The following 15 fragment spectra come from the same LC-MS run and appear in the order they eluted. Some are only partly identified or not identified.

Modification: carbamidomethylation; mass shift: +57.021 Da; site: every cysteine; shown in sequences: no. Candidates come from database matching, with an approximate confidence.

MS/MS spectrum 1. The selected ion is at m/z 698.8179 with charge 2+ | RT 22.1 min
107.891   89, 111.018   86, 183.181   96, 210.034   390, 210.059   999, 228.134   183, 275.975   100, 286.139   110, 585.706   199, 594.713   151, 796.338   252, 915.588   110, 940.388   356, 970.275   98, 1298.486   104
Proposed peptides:
#1 INTQGSPCNYSR (prob. 90%)
Molecular formula: C56H89N19O21S | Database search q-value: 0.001 | Species: Dictyostelium discoideum | Precursor neutral mass: 1395.621 Da
Annotation:
107.891   89 unassigned, 111.018   86 unassigned, 183.181   96 unassigned, 210.034   390 unassigned, 210.059   999 unassigned, 228.134   183 b2, 275.975   100 unassigned, 286.139   110 unassigned, 585.706   199 unassigned, 594.713   151 unassigned, 796.338   252 y6, 915.588   110 unassigned, 940.388   356 y8, 970.275   98 unassigned, 1298.486   104 unassigned

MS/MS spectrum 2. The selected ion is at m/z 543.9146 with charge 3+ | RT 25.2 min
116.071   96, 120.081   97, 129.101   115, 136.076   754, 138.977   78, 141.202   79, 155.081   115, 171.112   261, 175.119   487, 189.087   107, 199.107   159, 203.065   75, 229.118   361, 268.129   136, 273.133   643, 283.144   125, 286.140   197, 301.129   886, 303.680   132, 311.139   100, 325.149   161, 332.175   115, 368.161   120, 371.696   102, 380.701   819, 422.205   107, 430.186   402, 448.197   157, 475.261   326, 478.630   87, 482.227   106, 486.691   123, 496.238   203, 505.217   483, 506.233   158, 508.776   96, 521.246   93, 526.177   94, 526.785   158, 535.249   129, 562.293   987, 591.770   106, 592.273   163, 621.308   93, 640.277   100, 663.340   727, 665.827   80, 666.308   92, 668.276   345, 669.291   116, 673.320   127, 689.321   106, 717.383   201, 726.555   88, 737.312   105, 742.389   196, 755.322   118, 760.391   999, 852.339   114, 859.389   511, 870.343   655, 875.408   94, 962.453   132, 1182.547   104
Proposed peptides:
#1 HYFGYSDPTSGKDR (prob. 99%)
Molecular formula: C72H100N20O24 | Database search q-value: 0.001 | Species: Dictyostelium discoideum | Precursor neutral mass: 1628.722 Da
Annotation:
116.071   96 unassigned, 120.081   97 imm(F), 129.101   115 unassigned, 136.076   754 imm(Y), 138.977   78 unassigned, 141.202   79 unassigned, 155.081   115 unassigned, 171.112   261 int(PT-28), 175.119   487 y1, 189.087   107 int(TS), 199.107   159 int(PT), 203.065   75 int(SD), 229.118   361 unassigned, 268.129   136 int(PTS-18), 273.133   643 a2, 283.144   125 int(YF-28), 286.140   197 int(PTS), 301.129   886 b2, 303.680   132 unassigned, 311.139   100 int(YF), 325.149   161 unassigned, 332.175   115 y6(2+), 368.161   120 int(YFG), 371.696   102 y7-18(2+), 380.701   819 y7(2+), 422.205   107 unassigned, 430.186   402 b3-18, 448.197   157 b3, 475.261   326 y4, 478.630   87 unassigned, 482.227   106 unassigned, 486.691   123 unassigned, 496.238   203 unassigned, 505.217   483 b4, 506.233   158 unassigned, 508.776   96 unassigned, 521.246   93 unassigned, 526.177   94 unassigned, 526.785   158 unassigned, 535.249   129 unassigned, 562.293   987 y5, 591.770   106 y11(2+), 592.273   163 unassigned, 621.308   93 unassigned, 640.277   100 unassigned, 663.340   727 y6, 665.827   80 unassigned, 666.308   92 unassigned, 668.276   345 b5, 669.291   116 unassigned, 673.320   127 unassigned, 689.321   106 unassigned, 717.383   201 unassigned, 726.555   88 unassigned, 737.312   105 b6-18, 742.389   196 y7-18, 755.322   118 b6, 760.391   999 y7, 852.339   114 b7-18, 859.389   511 unassigned, 870.343   655 b7, 875.408   94 y8, 962.453   132 y9, 1182.547   104 y11

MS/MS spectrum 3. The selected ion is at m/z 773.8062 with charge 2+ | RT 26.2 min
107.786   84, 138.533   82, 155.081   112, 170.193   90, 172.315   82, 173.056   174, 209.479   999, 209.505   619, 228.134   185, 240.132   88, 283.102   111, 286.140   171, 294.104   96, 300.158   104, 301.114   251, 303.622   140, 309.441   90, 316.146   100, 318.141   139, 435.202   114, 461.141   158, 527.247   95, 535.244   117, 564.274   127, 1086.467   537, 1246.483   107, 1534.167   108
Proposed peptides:
#1 DGQCPYNNYCGAK (prob. 90%)
Molecular formula: C63H91N19O23S2 | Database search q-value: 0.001 | Species: Dictyostelium discoideum | Precursor neutral mass: 1545.598 Da
Annotation:
107.786   84 unassigned, 138.533   82 unassigned, 155.081   112 unassigned, 170.193   90 unassigned, 172.315   82 unassigned, 173.056   174 b2, 209.479   999 unassigned, 209.505   619 unassigned, 228.134   185 unassigned, 240.132   88 unassigned, 283.102   111 b3-18, 286.140   171 unassigned, 294.104   96 unassigned, 300.158   104 unassigned, 301.114   251 b3, 303.622   140 unassigned, 309.441   90 unassigned, 316.146   100 unassigned, 318.141   139 unassigned, 435.202   114 y4, 461.141   158 b4, 527.247   95 unassigned, 535.244   117 unassigned, 564.274   127 unassigned, 1086.467   537 y9, 1246.483   107 y10, 1534.167   108 unassigned

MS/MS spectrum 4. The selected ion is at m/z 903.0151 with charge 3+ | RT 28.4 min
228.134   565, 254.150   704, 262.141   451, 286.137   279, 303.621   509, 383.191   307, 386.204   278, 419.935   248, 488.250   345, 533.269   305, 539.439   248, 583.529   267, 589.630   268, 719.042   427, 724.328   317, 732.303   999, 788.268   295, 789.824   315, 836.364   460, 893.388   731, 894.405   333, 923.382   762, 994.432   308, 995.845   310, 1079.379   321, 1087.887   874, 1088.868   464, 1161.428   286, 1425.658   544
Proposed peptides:
#1 GTLNFGQDCESNDDCASGNCKDDK (prob. 90%)
Molecular formula: C103H159N33O47S3 | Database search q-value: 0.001 | Species: Dictyostelium discoideum | Precursor neutral mass: 2706.023 Da
Annotation:
228.134   565 unassigned, 254.150   704 b3-18, 262.141   451 y2, 286.137   279 unassigned, 303.621   509 unassigned, 383.191   307 unassigned, 386.204   278 b4, 419.935   248 unassigned, 488.250   345 unassigned, 533.269   305 b5, 539.439   248 unassigned, 583.529   267 unassigned, 589.630   268 unassigned, 719.042   427 unassigned, 724.328   317 unassigned, 732.303   999 unassigned, 788.268   295 unassigned, 789.824   315 unassigned, 836.364   460 y7, 893.388   731 unassigned, 894.405   333 unassigned, 923.382   762 y8, 994.432   308 y9, 995.845   310 unassigned, 1079.379   321 y19-17(2+), 1087.887   874 y19(2+), 1088.868   464 unassigned, 1161.428   286 y20(2+), 1425.658   544 unassigned

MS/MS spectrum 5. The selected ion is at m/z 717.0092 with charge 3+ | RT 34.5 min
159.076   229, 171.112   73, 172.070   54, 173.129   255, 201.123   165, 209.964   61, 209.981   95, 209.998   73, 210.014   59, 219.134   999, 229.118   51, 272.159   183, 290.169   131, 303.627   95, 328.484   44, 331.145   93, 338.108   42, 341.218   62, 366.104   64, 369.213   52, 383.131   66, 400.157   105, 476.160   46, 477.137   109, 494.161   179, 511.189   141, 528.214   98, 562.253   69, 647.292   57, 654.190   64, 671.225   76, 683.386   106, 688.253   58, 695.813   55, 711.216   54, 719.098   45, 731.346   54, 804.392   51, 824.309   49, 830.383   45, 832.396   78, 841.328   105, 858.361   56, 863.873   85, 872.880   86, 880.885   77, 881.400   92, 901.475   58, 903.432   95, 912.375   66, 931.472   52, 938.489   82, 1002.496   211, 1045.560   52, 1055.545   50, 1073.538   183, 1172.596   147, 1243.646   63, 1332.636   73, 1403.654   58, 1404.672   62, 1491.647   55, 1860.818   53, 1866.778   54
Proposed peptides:
#1 GNNNQCGIATM[Oxidation]ASRPTAVASL (prob. 90%)
Molecular formula: C85H145N29O32S2 | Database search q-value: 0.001 | Species: Dictyostelium discoideum | Precursor neutral mass: 2148.006 Da
Annotation:
159.076   229 unassigned, 171.112   73 unassigned, 172.070   54 b2, 173.129   255 unassigned, 201.123   165 y2-18, 209.964   61 unassigned, 209.981   95 unassigned, 209.998   73 unassigned, 210.014   59 unassigned, 219.134   999 y2, 229.118   51 unassigned, 272.159   183 y3-18, 290.169   131 y3, 303.627   95 unassigned, 328.484   44 unassigned, 331.145   93 int(CGI), 338.108   42 unassigned, 341.218   62 unassigned, 366.104   64 unassigned, 369.213   52 int(PTAV), 383.131   66 b4-17, 400.157   105 b4, 476.160   46 unassigned, 477.137   109 unassigned, 494.161   179 unassigned, 511.189   141 b5-17, 528.214   98 b5, 562.253   69 unassigned, 647.292   57 unassigned, 654.190   64 unassigned, 671.225   76 b6-17, 683.386   106 unassigned, 688.253   58 b6, 695.813   55 unassigned, 711.216   54 unassigned, 719.098   45 unassigned, 731.346   54 unassigned, 804.392   51 unassigned, 824.309   49 unassigned, 830.383   45 unassigned, 832.396   78 unassigned, 841.328   105 b8-17, 858.361   56 b8, 863.873   85 unassigned, 872.880   86 unassigned, 880.885   77 b17(2+), 881.400   92 unassigned, 901.475   58 unassigned, 903.432   95 unassigned, 912.375   66 b9-17, 931.472   52 unassigned, 938.489   82 unassigned, 1002.496   211 unassigned, 1045.560   52 unassigned, 1055.545   50 unassigned, 1073.538   183 unassigned, 1172.596   147 unassigned, 1243.646   63 unassigned, 1332.636   73 unassigned, 1403.654   58 unassigned, 1404.672   62 unassigned, 1491.647   55 b14, 1860.818   53 unassigned, 1866.778   54 unassigned

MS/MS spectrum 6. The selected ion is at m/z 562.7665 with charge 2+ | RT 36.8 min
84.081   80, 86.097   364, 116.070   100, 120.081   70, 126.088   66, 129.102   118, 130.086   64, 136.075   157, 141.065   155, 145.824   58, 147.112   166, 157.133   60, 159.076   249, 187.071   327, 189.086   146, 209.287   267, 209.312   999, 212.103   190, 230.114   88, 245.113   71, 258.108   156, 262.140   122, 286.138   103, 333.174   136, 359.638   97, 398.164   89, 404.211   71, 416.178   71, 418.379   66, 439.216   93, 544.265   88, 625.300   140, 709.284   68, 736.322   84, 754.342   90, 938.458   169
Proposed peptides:
#1 GEALEWYEK (prob. 99%)
Molecular formula: C52H73N11O17 | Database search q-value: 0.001 | Species: Dictyostelium discoideum | Precursor neutral mass: 1123.518 Da
Annotation:
84.081   80 imm(K-17), 86.097   364 imm(L/I), 116.070   100 unassigned, 120.081   70 unassigned, 126.088   66 unassigned, 129.102   118 y1-18, 130.086   64 y1-17, 136.075   157 imm(Y), 141.065   155 unassigned, 145.824   58 unassigned, 147.112   166 y1, 157.133   60 unassigned, 159.076   249 a2, 187.071   327 b2, 189.086   146 unassigned, 209.287   267 unassigned, 209.312   999 unassigned, 212.103   190 unassigned, 230.114   88 a3, 245.113   71 unassigned, 258.108   156 b3, 262.140   122 unassigned, 286.138   103 unassigned, 333.174   136 unassigned, 359.638   97 unassigned, 398.164   89 unassigned, 404.211   71 unassigned, 416.178   71 unassigned, 418.379   66 unassigned, 439.216   93 y3, 544.265   88 unassigned, 625.300   140 y4, 709.284   68 unassigned, 736.322   84 y5-18, 754.342   90 y5, 938.458   169 y7

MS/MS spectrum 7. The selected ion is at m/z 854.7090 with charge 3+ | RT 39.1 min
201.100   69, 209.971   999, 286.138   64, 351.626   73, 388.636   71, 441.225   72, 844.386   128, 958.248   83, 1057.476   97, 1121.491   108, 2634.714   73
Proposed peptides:
#1 YCNVDGGTSSISSINYSQTSFM[Oxidation]K (prob. 60%)
#2 another sequence or form (prob. 40%)
Precursor neutral mass: 2561.105 Da
Annotation:
201.100   69 unassigned, 209.971   999 unassigned, 286.138   64 unassigned, 351.626   73 unassigned, 388.636   71 unassigned, 441.225   72 y3, 844.386   128 y7, 958.248   83 unassigned, 1057.476   97 unassigned, 1121.491   108 y9, 2634.714   73 unassigned

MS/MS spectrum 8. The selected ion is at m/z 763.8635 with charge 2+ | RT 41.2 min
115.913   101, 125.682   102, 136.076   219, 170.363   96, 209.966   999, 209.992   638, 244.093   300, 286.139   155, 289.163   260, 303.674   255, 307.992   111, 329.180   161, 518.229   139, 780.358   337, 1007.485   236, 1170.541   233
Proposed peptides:
#1 AGDLYNLYVNDNR (prob. 99%)
Molecular formula: C66H99N19O23 | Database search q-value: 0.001 | Species: Dictyostelium discoideum | Precursor neutral mass: 1525.712 Da
Annotation:
115.913   101 unassigned, 125.682   102 unassigned, 136.076   219 imm(Y), 170.363   96 unassigned, 209.966   999 unassigned, 209.992   638 unassigned, 244.093   300 b3, 286.139   155 int(GDL), 289.163   260 y2, 303.674   255 unassigned, 307.992   111 unassigned, 329.180   161 unassigned, 518.229   139 y4, 780.358   337 y6, 1007.485   236 y8, 1170.541   233 y9

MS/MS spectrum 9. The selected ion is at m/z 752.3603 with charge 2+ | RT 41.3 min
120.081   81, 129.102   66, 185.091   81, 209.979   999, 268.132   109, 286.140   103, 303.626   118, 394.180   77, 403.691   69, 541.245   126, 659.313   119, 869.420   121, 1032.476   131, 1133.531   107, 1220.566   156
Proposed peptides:
#1 VSPSTYTNIFCSK (prob. 99%)
Molecular formula: C66H102N16O22S | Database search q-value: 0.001 | Species: Dictyostelium discoideum | Precursor neutral mass: 1502.706 Da
Annotation:
120.081   81 imm(F), 129.102   66 y1-18, 185.091   81 unassigned, 209.979   999 unassigned, 268.132   109 int(PST-18), 286.140   103 int(PST), 303.626   118 unassigned, 394.180   77 y3, 403.691   69 unassigned, 541.245   126 y4, 659.313   119 y11(2+), 869.420   121 y7, 1032.476   131 y8, 1133.531   107 y9, 1220.566   156 y10

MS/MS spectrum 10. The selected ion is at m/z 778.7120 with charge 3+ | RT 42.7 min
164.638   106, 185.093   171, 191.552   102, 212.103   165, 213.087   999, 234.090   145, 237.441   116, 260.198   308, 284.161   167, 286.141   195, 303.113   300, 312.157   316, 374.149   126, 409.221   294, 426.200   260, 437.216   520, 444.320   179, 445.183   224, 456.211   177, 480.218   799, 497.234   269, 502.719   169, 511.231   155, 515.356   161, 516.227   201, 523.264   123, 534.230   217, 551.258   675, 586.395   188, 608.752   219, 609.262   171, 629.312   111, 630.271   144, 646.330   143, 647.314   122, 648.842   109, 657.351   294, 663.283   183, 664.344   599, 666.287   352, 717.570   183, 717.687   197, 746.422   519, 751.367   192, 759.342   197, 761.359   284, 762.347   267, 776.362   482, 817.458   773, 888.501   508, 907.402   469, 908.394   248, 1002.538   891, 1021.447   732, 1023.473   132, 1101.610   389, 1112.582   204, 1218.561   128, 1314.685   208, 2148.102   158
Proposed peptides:
#1 CTGKTDLMNPDVNAACAAAILK (prob. 99%)
Molecular formula: C96H164N28O33S3 | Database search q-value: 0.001 | Species: Dictyostelium discoideum | Precursor neutral mass: 2333.114 Da
Annotation:
164.638   106 unassigned, 185.093   171 int(PD-28), 191.552   102 unassigned, 212.103   165 int(NP), 213.087   999 int(PD), 234.090   145 a2, 237.441   116 unassigned, 260.198   308 y2, 284.161   167 unassigned, 286.141   195 unassigned, 303.113   300 int(AAC), 312.157   316 int(PDV), 374.149   126 int(AACA), 409.221   294 unassigned, 426.200   260 int(NPDV), 437.216   520 unassigned, 444.320   179 y4, 445.183   224 unassigned, 456.211   177 unassigned, 480.218   799 unassigned, 497.234   269 int(PDVNA), 502.719   169 b9-17(2+), 511.231   155 b9(2+), 515.356   161 y5, 516.227   201 unassigned, 523.264   123 unassigned, 534.230   217 unassigned, 551.258   675 unassigned, 586.395   188 y6, 608.752   219 b11-17(2+), 609.262   171 unassigned, 629.312   111 unassigned, 630.271   144 unassigned, 646.330   143 unassigned, 647.314   122 unassigned, 648.842   109 y13-17(2+), 657.351   294 y13(2+), 663.283   183 b6, 664.344   599 unassigned, 666.287   352 unassigned, 717.570   183 unassigned, 717.687   197 unassigned, 746.422   519 y7, 751.367   192 unassigned, 759.342   197 b14(2+), 761.359   284 unassigned, 762.347   267 unassigned, 776.362   482 b7, 817.458   773 y8, 888.501   508 y9, 907.402   469 b8, 908.394   248 unassigned, 1002.538   891 y10, 1021.447   732 b9, 1023.473   132 unassigned, 1101.610   389 y11, 1112.582   204 unassigned, 1218.561   128 unassigned, 1314.685   208 unassigned, 2148.102   158 unassigned

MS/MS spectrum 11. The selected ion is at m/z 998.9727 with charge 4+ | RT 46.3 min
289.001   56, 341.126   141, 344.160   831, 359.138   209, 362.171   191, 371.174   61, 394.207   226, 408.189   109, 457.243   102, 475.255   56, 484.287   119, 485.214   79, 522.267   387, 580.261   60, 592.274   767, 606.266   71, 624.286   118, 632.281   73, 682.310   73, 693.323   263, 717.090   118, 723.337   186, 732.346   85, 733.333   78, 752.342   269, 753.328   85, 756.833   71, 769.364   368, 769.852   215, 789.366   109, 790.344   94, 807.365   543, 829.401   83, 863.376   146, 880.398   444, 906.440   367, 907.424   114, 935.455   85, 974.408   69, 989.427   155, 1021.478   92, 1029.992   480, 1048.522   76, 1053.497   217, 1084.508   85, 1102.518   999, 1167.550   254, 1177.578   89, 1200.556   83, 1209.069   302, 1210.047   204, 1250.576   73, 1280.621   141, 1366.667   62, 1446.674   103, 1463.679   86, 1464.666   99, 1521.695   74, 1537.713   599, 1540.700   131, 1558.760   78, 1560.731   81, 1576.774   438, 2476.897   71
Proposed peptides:
#1 KQGAVSEECLPYTIPTCPPAQQPCLNFVNTPSCTK (prob. 90%)
Molecular formula: C171H270N46O56S4 | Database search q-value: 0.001 | Species: Dictyostelium discoideum | Precursor neutral mass: 3991.862 Da
Annotation:
289.001   56 unassigned, 341.126   141 int(PTC-18), 344.160   831 int(PYT-18), 359.138   209 int(PTC), 362.171   191 int(PYT), 371.174   61 int(CLP), 394.207   226 int(PPAQ), 408.189   109 y3, 457.243   102 unassigned, 475.255   56 int(LPYT), 484.287   119 b5, 485.214   79 int(PCLN), 522.267   387 int(PPAQQ), 580.261   60 unassigned, 592.274   767 y5, 606.266   71 unassigned, 624.286   118 unassigned, 632.281   73 int(PCLNF), 682.310   73 unassigned, 693.323   263 y6, 717.090   118 unassigned, 723.337   186 b13-18(2+), 732.346   85 b13(2+), 733.333   78 unassigned, 752.342   269 unassigned, 753.328   85 unassigned, 756.833   71 unassigned, 769.364   368 y13(2+), 769.852   215 unassigned, 789.366   109 y7-18, 790.344   94 y7-17, 807.365   543 y7, 829.401   83 b8, 863.376   146 unassigned, 880.398   444 unassigned, 906.440   367 y8, 907.424   114 unassigned, 935.455   85 unassigned, 974.408   69 unassigned, 989.427   155 b9, 1021.478   92 y18-17(2+), 1029.992   480 y18(2+), 1048.522   76 unassigned, 1053.497   217 y9, 1084.508   85 b10-18, 1102.518   999 b10, 1167.550   254 y10, 1177.578   89 unassigned, 1200.556   83 y21-17(2+), 1209.069   302 y21(2+), 1210.047   204 unassigned, 1250.576   73 unassigned, 1280.621   141 y11, 1366.667   62 unassigned, 1446.674   103 b13-17, 1463.679   86 b13, 1464.666   99 unassigned, 1521.695   74 unassigned, 1537.713   599 y13, 1540.700   131 unassigned, 1558.760   78 b14-18, 1560.731   81 unassigned, 1576.774   438 b14, 2476.897   71 unassigned

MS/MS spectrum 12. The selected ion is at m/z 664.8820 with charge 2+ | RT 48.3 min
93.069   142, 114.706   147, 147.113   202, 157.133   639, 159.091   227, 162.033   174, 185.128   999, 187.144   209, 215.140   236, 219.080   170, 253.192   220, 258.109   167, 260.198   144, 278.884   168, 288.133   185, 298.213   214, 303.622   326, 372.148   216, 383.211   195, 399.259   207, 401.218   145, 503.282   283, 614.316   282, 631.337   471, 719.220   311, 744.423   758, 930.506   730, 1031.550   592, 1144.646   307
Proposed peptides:
#1 LALTWIQENIK (prob. 99%)
Molecular formula: C62H101N15O17 | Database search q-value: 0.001 | Species: Dictyostelium discoideum | Precursor neutral mass: 1327.749 Da
Annotation:
93.069   142 unassigned, 114.706   147 unassigned, 147.113   202 y1, 157.133   639 a2, 159.091   227 imm(W), 162.033   174 unassigned, 185.128   999 b2, 187.144   209 int(LT-28), 215.140   236 int(LT), 219.080   170 unassigned, 253.192   220 unassigned, 258.109   167 int(QE), 260.198   144 y2, 278.884   168 unassigned, 288.133   185 int(TW), 298.213   214 b3, 303.622   326 unassigned, 372.148   216 int(QEN), 383.211   195 unassigned, 399.259   207 b4, 401.218   145 int(LTW), 503.282   283 y4, 614.316   282 y5-17, 631.337   471 y5, 719.220   311 unassigned, 744.423   758 y6, 930.506   730 y7, 1031.550   592 y8, 1144.646   307 y9

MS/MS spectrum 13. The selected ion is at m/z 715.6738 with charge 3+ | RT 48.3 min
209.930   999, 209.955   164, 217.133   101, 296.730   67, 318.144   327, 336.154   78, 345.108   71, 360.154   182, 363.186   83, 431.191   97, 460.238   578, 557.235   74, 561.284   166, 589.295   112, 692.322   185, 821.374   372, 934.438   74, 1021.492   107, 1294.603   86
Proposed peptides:
#1 ATYLGTPFDASSLEMTPSEK (prob. 90%)
Molecular formula: C94H145N21O34S | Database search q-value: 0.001 | Species: Dictyostelium discoideum | Precursor neutral mass: 2144.000 Da
Annotation:
209.930   999 unassigned, 209.955   164 unassigned, 217.133   101 unassigned, 296.730   67 unassigned, 318.144   327 b3-18, 336.154   78 b3, 345.108   71 unassigned, 360.154   182 int(PFD), 363.186   83 y3, 431.191   97 int(PFDA), 460.238   578 y4, 557.235   74 unassigned, 561.284   166 y5, 589.295   112 b6-18, 692.322   185 y6, 821.374   372 y7, 934.438   74 y8, 1021.492   107 y9, 1294.603   86 y12

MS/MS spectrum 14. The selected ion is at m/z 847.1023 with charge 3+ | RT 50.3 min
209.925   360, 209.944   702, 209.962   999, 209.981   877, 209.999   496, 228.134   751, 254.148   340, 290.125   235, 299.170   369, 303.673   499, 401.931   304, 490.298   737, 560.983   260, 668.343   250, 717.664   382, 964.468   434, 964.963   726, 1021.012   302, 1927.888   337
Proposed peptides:
#1 VQASILPDDESDIHSDILTPFVK (prob. 60%)
#2 another sequence or form (prob. 40%)
Precursor neutral mass: 2538.285 Da
Annotation:
209.925   360 unassigned, 209.944   702 unassigned, 209.962   999 unassigned, 209.981   877 unassigned, 209.999   496 unassigned, 228.134   751 b2, 254.148   340 unassigned, 290.125   235 unassigned, 299.170   369 b3, 303.673   499 unassigned, 401.931   304 unassigned, 490.298   737 y4, 560.983   260 unassigned, 668.343   250 unassigned, 717.664   382 unassigned, 964.468   434 y17(2+), 964.963   726 y17(2+) isotope, 1021.012   302 y18(2+), 1927.888   337 unassigned

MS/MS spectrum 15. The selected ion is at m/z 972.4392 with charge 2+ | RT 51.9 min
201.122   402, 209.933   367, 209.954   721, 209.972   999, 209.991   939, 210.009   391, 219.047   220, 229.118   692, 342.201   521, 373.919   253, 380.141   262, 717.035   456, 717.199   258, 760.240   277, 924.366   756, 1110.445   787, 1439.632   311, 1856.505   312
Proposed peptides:
#1 DLIYTDIWGDCTGSAEK (prob. 90%)
Molecular formula: C84H126N20O31S | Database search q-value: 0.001 | Species: Dictyostelium discoideum | Precursor neutral mass: 1942.864 Da
Annotation:
201.122   402 a2, 209.933   367 unassigned, 209.954   721 unassigned, 209.972   999 unassigned, 209.991   939 unassigned, 210.009   391 unassigned, 219.047   220 unassigned, 229.118   692 b2, 342.201   521 b3, 373.919   253 unassigned, 380.141   262 int(YTD), 717.035   456 unassigned, 717.199   258 unassigned, 760.240   277 unassigned, 924.366   756 y9, 1110.445   787 y10, 1439.632   311 unassigned, 1856.505   312 unassigned

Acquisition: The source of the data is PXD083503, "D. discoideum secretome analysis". The sample originates from Dictyostelium discoideum. Sample details: material: culture supernatant (secretome); treatment: starvation; time: 6 h; medium: phosphate buffer-sorbitol with 100 µM CaCl2. Digestion enzyme: trypsin. For these measurements the instrument was Q Exactive.